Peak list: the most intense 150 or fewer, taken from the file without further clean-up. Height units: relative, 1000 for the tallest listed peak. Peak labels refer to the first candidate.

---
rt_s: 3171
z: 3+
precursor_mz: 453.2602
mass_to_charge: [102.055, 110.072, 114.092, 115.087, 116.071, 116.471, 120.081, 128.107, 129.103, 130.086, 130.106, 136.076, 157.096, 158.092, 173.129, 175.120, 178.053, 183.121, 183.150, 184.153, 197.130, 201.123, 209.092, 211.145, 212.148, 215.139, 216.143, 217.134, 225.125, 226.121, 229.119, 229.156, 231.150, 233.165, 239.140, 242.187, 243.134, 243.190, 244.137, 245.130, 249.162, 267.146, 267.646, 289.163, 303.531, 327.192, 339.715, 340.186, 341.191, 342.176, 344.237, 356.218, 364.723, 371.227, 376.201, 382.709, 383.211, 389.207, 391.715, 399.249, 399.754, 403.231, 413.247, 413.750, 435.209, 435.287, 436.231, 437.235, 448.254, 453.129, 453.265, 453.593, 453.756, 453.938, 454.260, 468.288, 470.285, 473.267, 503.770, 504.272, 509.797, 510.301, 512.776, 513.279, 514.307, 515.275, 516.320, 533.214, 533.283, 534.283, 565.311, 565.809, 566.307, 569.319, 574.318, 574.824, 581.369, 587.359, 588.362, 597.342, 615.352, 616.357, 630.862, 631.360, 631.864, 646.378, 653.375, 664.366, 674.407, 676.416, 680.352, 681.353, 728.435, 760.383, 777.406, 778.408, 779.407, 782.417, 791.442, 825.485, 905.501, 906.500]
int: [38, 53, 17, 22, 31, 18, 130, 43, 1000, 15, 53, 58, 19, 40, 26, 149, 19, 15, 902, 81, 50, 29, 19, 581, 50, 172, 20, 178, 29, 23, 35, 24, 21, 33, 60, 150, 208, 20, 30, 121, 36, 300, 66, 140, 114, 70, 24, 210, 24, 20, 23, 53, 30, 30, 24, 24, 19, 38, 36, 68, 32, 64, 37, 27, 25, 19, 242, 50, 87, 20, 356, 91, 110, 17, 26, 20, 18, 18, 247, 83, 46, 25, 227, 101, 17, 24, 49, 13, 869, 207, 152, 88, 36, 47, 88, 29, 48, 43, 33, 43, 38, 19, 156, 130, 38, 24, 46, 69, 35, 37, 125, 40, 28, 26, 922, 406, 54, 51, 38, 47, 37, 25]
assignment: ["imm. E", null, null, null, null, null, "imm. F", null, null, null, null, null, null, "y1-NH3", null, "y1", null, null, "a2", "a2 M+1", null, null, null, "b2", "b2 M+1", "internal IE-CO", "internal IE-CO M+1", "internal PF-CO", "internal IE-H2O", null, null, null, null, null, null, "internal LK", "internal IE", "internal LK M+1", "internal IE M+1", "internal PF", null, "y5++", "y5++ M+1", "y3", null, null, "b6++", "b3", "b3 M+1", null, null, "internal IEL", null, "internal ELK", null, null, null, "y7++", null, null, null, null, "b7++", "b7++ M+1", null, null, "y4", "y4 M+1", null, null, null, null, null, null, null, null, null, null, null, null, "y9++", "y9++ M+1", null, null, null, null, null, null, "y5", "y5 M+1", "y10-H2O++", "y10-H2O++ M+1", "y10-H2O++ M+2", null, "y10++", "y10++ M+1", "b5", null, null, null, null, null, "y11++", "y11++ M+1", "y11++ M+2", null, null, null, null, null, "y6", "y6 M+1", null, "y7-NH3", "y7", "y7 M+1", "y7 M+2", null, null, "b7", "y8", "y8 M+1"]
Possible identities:
* PIELKPFPFGGR	very strong
Chemical formula: C66H100N16O15; Calculated mass: 1356.7554 Da; Cleavages seen: 10 of 11; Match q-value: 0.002; Neutral mass: 1356.759 Da; Order not fixed by the main ion series: none

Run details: The sample originates from Cohnella sp. Conditions of this sample: strain: 56 VKM B-36720; genome: JAZDQE000000000; material: culture supernatant (secretome); extract: in-gel tryptic digest. Proteolysis was carried out with trypsin. Acquisition: HCD on Q Exactive HF.